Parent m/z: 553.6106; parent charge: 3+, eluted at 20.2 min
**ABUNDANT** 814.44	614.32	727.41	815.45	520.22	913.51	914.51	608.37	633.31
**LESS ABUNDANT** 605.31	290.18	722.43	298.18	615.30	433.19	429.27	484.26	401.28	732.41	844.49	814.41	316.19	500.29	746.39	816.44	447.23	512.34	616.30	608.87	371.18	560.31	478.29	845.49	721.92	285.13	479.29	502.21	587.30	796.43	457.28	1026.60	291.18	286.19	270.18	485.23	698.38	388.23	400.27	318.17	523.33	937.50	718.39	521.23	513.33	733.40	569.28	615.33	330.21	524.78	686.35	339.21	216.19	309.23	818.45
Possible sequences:
1) MWDSLIVSINDTHK (near certain)
Chemical formula: C73H115N19O23S; Precursor error: -2.1 ppm; Bond coverage: 9 of 13; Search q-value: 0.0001; Species: Saccharomyces cerevisiae; Measured neutral mass: 1657.810 Da; Order not shown by the fragments: M1-W2, D11-K14
Fragment assignments: 290.18 is a2 | 318.17 is b2 | 433.19 is b3 | 457.28 is y8(2+) | 500.29 is y4 | 502.21 is b4-H2O | 520.22 is b4 | 521.23 is b4 13C | 523.33 is b9(2+) | 614.32 is y5 | 633.31 is b5 | 718.39 is a6 | 727.41 is y6 | 746.39 is b6 | 814.44 is y7 | 815.45 is y7 13C | 913.51 is y8 | 1026.60 is y9

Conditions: This sample is of Saccharomyces cerevisiae origin. Label-free proteomics of vacuoles isolated from wild-type and vps35Δ (retromer-deficient) Saccharomyces cerevisiae BY4741 cells harvested at stationary phase. The aim is to identify retromer cargoes that accumulate on vacuoles when retromer fails and that promote vacuolar membrane curvature linked to lipid droplet degradation. Conditions of this sample: strain: BY4741; material: isolated vacuoles; genotype: vps35 deletion; time: stationary phase. Protein cleavage by trypsin. Low-resolution MS/MS; allow 0.5 m/z on fragment masses.